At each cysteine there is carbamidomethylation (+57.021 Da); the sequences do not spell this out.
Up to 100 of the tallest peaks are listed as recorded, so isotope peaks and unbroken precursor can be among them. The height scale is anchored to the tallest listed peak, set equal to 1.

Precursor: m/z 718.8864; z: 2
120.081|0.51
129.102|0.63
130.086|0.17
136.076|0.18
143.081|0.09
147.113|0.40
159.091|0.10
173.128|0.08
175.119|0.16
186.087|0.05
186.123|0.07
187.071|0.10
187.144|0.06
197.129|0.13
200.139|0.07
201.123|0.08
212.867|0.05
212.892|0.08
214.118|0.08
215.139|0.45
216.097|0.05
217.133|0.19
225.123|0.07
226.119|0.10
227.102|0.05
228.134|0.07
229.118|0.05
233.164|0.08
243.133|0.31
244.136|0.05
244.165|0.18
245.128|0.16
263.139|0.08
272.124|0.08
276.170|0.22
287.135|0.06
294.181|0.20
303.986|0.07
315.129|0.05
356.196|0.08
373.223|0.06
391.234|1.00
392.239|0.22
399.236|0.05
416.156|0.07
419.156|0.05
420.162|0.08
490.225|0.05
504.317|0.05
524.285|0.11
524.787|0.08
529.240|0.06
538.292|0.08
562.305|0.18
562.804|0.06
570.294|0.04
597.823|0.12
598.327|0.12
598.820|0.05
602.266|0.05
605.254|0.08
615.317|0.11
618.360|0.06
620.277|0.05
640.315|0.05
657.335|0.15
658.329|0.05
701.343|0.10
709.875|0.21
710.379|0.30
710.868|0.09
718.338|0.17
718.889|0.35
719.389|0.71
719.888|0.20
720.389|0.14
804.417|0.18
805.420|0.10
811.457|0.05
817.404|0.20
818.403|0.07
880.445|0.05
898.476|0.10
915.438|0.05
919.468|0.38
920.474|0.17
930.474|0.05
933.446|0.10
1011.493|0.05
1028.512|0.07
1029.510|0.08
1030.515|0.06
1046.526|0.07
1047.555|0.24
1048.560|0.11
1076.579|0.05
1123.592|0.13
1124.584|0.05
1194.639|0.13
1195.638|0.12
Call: ELFKDWNIPFK (firm)
Monoisotopic mass: 1435.7500 Da
Explained intensity: 56%
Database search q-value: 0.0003
Protein match: MKI67 FHA domain-interacting nucleolar phosphoprotein (NIFK, Q9BYG3)
Location: 129-139
Organism: Homo sapiens
Precursor neutral mass: 1435.758 Da
Identified fragments:
ion	m/z
imm F	120.081
y1-18	129.102
y1-17	130.086
y1	147.113
imm W	159.091
int. NI-28	200.139
a2	215.139
int. PF-28	217.133
b2-18	225.123
int. NI	228.134
b2	243.133
b2 iso1	244.136
int. PF	245.128
y2-18	276.170
y2	294.181
y3-18	373.223
y3	391.234
y3 iso1	392.239
int. DWN	416.156
y4	504.317
y8^2+	524.285
y8^2+ iso1	524.787
int. DWNI	529.240
y9^2+	597.823
y9^2+ iso1	598.327
b5-18	615.317
y5	618.360
prec-18^2+	709.875
prec-17^2+	710.379
b7-18	915.438
y7	919.468
y7 iso1	920.474
b7	933.446
b8-18	1028.512
b8-17	1029.510
b8-17 iso1	1030.515
b8	1046.526
y8	1047.555
y8 iso1	1048.560
y9	1194.639
y9 iso1	1195.638

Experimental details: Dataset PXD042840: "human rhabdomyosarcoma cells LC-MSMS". Species: Homo sapiens. The sample: strain: RD cell line; EV-A71 strain H; material: cells; medium: DMEM with 2% FBS; treatment: EV-A71 infection + Pien Tze Huang; dose: 20 µg/mL Pien Tze Huang; MOI 0.01; time: 24 h. The proteins underwent trypsin digestion. Recorded with HCD fragmentation (instrument: Q Exactive HF).